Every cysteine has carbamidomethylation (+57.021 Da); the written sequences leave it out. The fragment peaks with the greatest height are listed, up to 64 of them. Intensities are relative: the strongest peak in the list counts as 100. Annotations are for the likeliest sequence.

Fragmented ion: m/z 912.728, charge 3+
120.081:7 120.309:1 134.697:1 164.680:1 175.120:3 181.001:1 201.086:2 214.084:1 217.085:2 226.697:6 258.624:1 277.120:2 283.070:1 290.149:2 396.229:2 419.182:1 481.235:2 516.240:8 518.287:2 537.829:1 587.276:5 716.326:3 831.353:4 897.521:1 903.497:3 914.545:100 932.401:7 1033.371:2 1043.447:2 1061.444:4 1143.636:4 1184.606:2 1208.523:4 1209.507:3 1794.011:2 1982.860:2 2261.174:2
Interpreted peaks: 175.120 [y1] | 290.149 [y2] | 419.182 [y3] | 516.240 [y4] | 258.624 [y4(2+)] | 587.276 [y5] | 716.326 [y6] | 831.353 [y7] | 932.401 [y8] | 1061.444 [y9] | 1208.523 [y10] | 1043.447 [y9-H2O] | 214.084 [b3-H2O] | 481.235 [b6-H2O] | 396.229 [int(PGIQ)] | 120.081 [F immonium]
Proposed sequence: GSSPGIQDTLEAEDGAFETDEAPEDR
Chance of being right: 90%
Other contenders: -
Modified residues: none | Chemical formula: C112H170N30O50 | Theoretical neutral mass: 2735.1682 Da | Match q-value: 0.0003 | Source protein: WD repeat-containing protein 3 (WDR3, Q9UNX4) | Location: 239-264 | Species: Homo sapiens | Measured neutral mass: 2735.162 Da | Order not fixed by the main ion series: G1-A16

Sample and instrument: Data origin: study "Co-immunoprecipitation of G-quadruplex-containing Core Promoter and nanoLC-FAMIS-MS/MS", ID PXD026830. organism=Homo sapiens. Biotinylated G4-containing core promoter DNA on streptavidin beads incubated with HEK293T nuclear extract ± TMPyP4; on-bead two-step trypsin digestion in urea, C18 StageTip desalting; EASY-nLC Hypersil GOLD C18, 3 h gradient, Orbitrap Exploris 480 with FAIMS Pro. Experimental condition: strain: HEK293T; material: nuclear extract; extract: pull-down with biotinylated G4-containing core promoter DNA; treatment: vehicle (DMSO). Enzyme used for proteolysis: trypsin. Data were collected with HCD fragmentation on Orbitrap Exploris 480.